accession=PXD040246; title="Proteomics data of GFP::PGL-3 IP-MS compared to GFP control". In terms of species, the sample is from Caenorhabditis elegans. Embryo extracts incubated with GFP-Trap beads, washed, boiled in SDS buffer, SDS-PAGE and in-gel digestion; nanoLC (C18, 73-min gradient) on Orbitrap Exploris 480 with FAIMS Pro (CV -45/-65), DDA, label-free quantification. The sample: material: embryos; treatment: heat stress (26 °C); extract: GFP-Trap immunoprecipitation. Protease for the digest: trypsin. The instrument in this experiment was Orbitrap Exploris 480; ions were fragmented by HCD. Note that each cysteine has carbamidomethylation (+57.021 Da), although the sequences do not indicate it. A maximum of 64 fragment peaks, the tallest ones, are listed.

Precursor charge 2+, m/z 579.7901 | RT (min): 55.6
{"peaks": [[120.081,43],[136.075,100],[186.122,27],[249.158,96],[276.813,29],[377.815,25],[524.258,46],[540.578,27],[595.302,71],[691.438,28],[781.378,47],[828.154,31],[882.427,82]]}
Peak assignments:
  120.081 F immonium
  136.075 Y immonium
  249.158 a2
  524.258 y4
  595.302 y5
  781.378 y6
  882.427 y7
Top candidate: YLTWAMFAR
ID confidence: 0.99
Modified residues: none
Molecular formula: C56H79N13O12S
Theoretical neutral mass: 1157.5692 Da
Matched intensity: 74%
Cleavages seen: 4 of 8
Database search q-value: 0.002
Species: Caenorhabditis elegans
Residues the ladder does not order: Y1-L2, M6-R9